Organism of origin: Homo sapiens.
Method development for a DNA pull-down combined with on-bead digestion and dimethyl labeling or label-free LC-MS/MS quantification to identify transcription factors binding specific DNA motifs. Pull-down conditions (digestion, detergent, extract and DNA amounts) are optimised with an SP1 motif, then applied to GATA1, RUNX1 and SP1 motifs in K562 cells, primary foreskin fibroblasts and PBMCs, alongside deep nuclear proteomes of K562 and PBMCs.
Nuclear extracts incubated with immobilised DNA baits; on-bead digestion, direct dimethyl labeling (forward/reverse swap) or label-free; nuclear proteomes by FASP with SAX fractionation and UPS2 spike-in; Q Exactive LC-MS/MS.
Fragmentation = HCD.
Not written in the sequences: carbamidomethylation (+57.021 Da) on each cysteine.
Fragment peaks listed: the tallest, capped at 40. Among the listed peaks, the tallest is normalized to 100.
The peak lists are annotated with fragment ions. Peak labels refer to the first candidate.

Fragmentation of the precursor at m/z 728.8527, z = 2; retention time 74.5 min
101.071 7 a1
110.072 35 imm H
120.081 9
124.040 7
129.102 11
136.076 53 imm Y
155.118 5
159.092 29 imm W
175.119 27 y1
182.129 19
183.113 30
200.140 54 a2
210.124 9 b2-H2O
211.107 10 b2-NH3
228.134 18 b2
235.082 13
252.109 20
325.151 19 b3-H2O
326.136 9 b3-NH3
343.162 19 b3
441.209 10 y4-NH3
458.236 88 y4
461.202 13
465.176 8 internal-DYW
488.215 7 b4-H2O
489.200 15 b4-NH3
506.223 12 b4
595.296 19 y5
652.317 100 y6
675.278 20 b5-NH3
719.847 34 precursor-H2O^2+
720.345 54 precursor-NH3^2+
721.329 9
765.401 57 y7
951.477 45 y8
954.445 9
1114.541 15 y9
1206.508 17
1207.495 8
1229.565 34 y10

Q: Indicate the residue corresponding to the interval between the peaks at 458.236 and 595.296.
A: The interval measures 137.060 and matches histidine (H), residue mass 137.059.

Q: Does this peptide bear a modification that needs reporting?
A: None.

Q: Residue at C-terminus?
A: Arginine, i.e. R.

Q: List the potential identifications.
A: QVDYWLGHPGER - 0.99

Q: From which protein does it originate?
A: Phosphofurin acidic cluster sorting protein 1 (PACS1, Q6VY07), residues 823 to 834.

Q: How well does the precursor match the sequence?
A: The error is +0.9 ppm, given a calculated m/z of 728.8520.

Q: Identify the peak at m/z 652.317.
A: The m/z 652.317 peak is y6, meaning the last 6 residues (GHPGER), charge 1+.